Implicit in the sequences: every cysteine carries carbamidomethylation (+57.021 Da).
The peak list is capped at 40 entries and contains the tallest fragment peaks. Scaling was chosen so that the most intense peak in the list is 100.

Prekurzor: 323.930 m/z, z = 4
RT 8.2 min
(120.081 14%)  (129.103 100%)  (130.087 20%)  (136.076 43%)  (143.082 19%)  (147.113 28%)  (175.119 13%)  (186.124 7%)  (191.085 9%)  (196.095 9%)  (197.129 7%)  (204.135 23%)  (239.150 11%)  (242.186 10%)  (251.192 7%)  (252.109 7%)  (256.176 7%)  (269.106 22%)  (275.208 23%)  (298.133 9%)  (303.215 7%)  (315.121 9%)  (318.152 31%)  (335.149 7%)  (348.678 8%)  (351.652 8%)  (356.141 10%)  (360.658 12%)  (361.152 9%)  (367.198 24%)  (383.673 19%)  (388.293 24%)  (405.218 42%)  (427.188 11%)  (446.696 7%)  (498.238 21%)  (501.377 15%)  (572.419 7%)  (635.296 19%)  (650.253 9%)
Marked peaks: 147.113 y1+ +K | 275.208 y2+ +K | 388.293 y3+ +L | 501.377 y4+ +L | 251.192 y4++ | 572.419 y5+ +A | 650.253 b6+ | 361.152 b7++ +A | 129.103 y1-H2O+ | 130.087 y1-NH3+
Candidate: [-17.0265]-QGNHTEAALLKK 0.99
PTMs: cyclisation to pyroglutamate on the N-terminus
Explained intensity: 35%
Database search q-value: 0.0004
Taxon: Mus musculus
Measured neutral mass: 1291.691 Da
Residues whose order the peaks leave open: Q1-E6

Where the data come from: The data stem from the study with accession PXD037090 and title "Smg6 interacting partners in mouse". The sample was sourced from Mus musculus. Sample conditions: material: testis lysate; treatment: immunoprecipitation with anti-SMG7. Cleavage enzyme: trypsin. The measurements used LTQ Orbitrap Elite as the mass spectrometer and HCD for fragmentation.